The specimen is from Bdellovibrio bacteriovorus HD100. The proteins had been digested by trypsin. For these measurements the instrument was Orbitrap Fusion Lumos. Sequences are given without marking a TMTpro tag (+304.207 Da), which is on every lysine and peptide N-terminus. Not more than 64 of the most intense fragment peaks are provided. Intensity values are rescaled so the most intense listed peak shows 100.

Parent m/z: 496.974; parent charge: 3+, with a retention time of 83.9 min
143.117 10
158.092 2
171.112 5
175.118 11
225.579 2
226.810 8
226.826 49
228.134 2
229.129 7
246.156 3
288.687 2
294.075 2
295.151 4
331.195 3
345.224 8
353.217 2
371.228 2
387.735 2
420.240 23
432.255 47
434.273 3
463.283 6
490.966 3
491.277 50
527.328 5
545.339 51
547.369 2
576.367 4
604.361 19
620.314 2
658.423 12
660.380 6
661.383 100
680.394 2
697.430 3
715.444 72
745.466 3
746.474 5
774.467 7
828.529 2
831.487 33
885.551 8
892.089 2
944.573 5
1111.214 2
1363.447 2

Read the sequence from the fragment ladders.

The precursor appears at m/z 496.974 with charge 3+; its neutral mass is 1487.900 Da.

Beginning at water plus a proton (19.018), read the y ions from the C-terminus:
y1 175.118: +156.100 = R
y2 246.156: +71.038 = A
y3 345.224: +99.068 = V
y4 432.255: +87.031 = S
y5 545.339: +113.084 = L/I
y6 658.423: +113.084 = L/I
y7 715.444: +57.021 = G
y8 828.529: +113.085 = L/I
y9 885.551: +57.022 = G
From the end of the y ladder to the whole peptide (MH+): 603.36 = a gap that could be L/I + W, after taking off the terminal +304.21

b-ion series, N-terminus onward, starting at 1.007 (a proton):
b1 420.240: +419.233 = D with the terminal +304.21
b2 491.277: +71.037 = A
b3 604.361: +113.084 = L/I
b4 661.383: +57.022 = G
b5 774.467: +113.084 = L/I
b6 831.487: +57.020 = G
b7 944.573: +113.086 = L/I

Peptide: DAIGIGLLSVAR | calculated mass: 1487.900 Da. These steps cannot tell L from I.

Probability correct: 99%
Peak annotations: 143.12 (IG-CO internal), 158.09 (y1-NH3), 171.11 (IG internal), 175.12 (y1), 228.13 (GIG internal), 229.13 (y2-NH3), 246.16 (y2), 345.22 (y3), 371.23 (GLLS internal), 420.24 (b1), 432.26 (y4), 434.27 (y9-H2O²⁺), 463.28 (a2), 490.97 (precursor-H2O³⁺), 491.28 (b2), 527.33 (y5-H2O), 545.34 (y5), 576.37 (a3), 604.36 (b3), 658.42 (y6), 661.38 (b4), 697.43 (y7-H2O), 715.44 (y7), 746.47 (a5), 774.47 (b5), 828.53 (y8), 831.49 (b6), 885.55 (y9), 944.57 (b7)